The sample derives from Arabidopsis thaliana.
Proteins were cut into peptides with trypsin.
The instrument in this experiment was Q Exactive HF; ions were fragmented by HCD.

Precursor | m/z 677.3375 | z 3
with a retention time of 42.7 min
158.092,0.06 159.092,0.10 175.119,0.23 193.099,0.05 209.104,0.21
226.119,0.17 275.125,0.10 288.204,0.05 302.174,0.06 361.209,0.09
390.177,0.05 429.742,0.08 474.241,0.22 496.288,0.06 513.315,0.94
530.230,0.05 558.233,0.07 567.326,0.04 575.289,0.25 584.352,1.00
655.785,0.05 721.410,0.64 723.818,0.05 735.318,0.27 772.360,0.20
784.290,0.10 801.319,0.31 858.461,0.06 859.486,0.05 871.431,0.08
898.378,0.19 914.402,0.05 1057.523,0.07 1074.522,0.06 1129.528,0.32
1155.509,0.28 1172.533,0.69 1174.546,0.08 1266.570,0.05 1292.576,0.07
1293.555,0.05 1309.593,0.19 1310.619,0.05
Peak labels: 175.119: y1+, 288.204: y2+, 513.315: y4+, 584.352: y5+, 721.410: y6+, 361.209: y6++, 858.461: y7+, 429.742: y7++, 530.230: b5+, 772.360: b7+, 871.431: b8+, 1172.533: b10+, 1309.593: b11+, 158.092: y1-NH3+, 496.288: y4-NH3+, 567.326: y5-NH3+, 1155.509: b10-NH3+, 1292.576: b11-NH3+, 209.104: HA internal, 226.119: PQ internal, 275.125: HH internal, 159.092: W immonium
Sequences that fit:
1. (+43.01)-SEGGRIEVWDHHAPQLR [90%]
Formula: C87H132N30O27
Monoisotopic mass: 2028.9878 Da
Mass error: +1.4 ppm
Matched intensity: 69%
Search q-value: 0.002
Protein: 12S seed storage protein CRB (CRB, P15456)
Position in protein: 46-62
Taxon: Arabidopsis thaliana
Precursor neutral mass: 2028.991 Da